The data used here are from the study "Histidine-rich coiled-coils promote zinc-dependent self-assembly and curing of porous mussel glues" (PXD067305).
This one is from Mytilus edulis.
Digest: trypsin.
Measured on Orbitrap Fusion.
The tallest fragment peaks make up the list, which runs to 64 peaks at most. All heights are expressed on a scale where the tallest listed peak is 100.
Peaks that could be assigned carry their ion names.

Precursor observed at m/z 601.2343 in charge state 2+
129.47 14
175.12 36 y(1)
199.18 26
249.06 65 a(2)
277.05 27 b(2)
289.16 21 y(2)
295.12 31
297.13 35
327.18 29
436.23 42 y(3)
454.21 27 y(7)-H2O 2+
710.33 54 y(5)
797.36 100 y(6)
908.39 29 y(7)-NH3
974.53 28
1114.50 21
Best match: DC(+58.01)QSC(+58.01)LFNR, probability 99%
Elemental formula: C47H72N14O19S2 | Precursor mass error: +0.1 ppm | Intensity explained: 69% | Bond coverage: 6 of 8 | Taxon: Mytilus edulis | Precursor neutral mass: 1200.454 Da | Residues whose order the peaks leave open: D1-C2, C5-L6